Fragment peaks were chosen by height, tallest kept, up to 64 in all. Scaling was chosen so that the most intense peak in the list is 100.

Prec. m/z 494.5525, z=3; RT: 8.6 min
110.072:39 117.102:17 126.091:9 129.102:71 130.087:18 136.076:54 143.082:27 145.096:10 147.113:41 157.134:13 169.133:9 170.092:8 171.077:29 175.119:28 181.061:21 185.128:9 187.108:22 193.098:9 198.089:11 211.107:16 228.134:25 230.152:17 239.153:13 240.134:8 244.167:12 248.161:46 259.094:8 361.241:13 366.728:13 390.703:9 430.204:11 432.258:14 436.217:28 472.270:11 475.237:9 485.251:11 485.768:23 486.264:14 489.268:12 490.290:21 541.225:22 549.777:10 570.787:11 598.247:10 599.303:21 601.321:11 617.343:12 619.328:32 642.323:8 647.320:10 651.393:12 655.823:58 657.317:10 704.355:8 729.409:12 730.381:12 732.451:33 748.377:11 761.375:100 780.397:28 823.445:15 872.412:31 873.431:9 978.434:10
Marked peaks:
147.113,y1
248.161,y2
361.241,y3
490.290,y4
619.328,y5
748.377,y6
978.434,y8
129.102,y1-H2O
130.087,y1-NH3
230.152,y2-H2O
472.270,y4-H2O
601.321,y5-H2O
198.089,b2-CH4SO
Potential peptides:
#1 NM[Oxidation]NKDDEEEITK - very strong
PTMs: oxidation on M2 | Chemical formula: C58H96N16O27S | Calculated mass: 1480.6352 Da | Mass error: +0.3 ppm | Intensity explained: 24% | Cleavages seen: 7 of 11 | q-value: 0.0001 | From protein: Tenascin (TNC, F1MRZ6) | Order taken from the database: N1-K4

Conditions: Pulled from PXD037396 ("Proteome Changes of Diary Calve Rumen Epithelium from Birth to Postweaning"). Organism(s): Bos taurus. The enzyme used for digestion was trypsin. Recorded with HCD fragmentation (instrument: Q Exactive HF).